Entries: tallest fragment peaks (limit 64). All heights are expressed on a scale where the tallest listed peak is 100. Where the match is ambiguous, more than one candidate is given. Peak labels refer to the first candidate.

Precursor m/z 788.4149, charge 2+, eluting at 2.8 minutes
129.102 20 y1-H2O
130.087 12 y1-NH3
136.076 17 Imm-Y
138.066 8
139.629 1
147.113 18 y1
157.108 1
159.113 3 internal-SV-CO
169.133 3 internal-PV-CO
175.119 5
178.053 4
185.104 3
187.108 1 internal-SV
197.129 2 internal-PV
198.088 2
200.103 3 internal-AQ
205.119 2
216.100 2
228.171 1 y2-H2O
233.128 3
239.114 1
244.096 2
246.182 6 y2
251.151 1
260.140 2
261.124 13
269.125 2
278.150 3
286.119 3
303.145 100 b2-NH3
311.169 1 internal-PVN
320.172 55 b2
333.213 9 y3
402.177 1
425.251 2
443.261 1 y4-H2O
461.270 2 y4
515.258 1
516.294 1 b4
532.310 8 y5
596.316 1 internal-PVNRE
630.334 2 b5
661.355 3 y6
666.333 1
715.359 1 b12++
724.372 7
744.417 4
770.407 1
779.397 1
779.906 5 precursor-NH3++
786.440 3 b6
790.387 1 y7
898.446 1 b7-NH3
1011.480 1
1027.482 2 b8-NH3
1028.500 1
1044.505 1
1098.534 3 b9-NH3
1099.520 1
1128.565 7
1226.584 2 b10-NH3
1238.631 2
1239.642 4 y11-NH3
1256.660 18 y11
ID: YRPVNREEAQSVK - 0.99
Modified residues: none
Chemical formula: C67H110N22O22
Intensity explained: 77%
Bond coverage: 10 of 12
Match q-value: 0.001
Protein: Beta-barrel pore-forming toxin aerolysin (aerA, A0AAW7IBK9)
Observed mass: 1574.815 Da

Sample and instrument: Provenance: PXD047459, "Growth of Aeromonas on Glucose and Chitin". Species in the dataset: Aeromonas bestiarum and Aeromonas rivuli. Cell pellets were lysed with beads and sonication; proteins from cells or supernatant were TCA precipitated, reduced, alkylated and trypsin digested, then HLB desalted. NanoLC C18 with a 240 min gradient on a Q Exactive Plus, DDA top10 HCD, duplicate injections. Sample details: strain: DSM 13956; material: culture supernatant (secretome); medium: M9 minimal medium with amorphous chitin 0.5 g/L. Peptides were generated by digestion with trypsin. Ion dissociation was performed by HCD.